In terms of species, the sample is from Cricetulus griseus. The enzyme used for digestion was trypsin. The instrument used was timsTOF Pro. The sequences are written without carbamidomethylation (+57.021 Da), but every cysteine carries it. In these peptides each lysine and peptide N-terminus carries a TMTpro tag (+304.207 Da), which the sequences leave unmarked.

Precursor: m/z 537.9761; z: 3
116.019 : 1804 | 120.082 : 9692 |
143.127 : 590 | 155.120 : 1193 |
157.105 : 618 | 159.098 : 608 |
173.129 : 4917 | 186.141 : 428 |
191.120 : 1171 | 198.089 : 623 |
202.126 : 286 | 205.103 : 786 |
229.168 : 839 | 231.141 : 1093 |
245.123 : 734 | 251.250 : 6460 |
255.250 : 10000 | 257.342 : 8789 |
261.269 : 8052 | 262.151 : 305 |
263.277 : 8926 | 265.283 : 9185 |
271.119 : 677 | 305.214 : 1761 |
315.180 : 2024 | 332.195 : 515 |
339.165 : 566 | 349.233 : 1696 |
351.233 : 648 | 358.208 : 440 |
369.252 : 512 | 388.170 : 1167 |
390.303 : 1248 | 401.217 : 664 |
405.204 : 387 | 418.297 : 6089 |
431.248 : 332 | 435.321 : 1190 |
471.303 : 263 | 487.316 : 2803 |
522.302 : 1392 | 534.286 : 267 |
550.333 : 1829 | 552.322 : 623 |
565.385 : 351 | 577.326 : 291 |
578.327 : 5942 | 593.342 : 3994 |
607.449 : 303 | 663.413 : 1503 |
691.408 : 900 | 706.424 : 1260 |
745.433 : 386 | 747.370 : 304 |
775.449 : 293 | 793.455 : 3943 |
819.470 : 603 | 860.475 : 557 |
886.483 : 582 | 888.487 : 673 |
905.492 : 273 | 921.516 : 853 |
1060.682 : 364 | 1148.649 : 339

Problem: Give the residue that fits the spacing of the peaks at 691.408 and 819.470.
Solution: That is a gap of 128.062, so it matches glutamine (Q) (residue mass 128.059).

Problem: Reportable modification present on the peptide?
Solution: No reportable modification.

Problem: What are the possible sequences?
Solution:
1. LCLQSIAFISR: confident

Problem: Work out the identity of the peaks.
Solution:
120.082  F immonium
418.297  b1
578.327  b2
593.342  y5
793.455  y7
550.333  a2
305.214  whole tag
663.413  a3
522.302  y4
706.424  y6
390.303  a1
691.408  b3
921.516  y8
245.123  y2-NH3
888.487  b5-H2O
819.470  b4
332.195  internal IAF
358.208  y3-NH3
262.151  y2
775.449  y7-H2O

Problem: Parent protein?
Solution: Transmembrane protein 33 isoform X1 (Tmem33, A0A9J7F2X2), residues 231 to 241.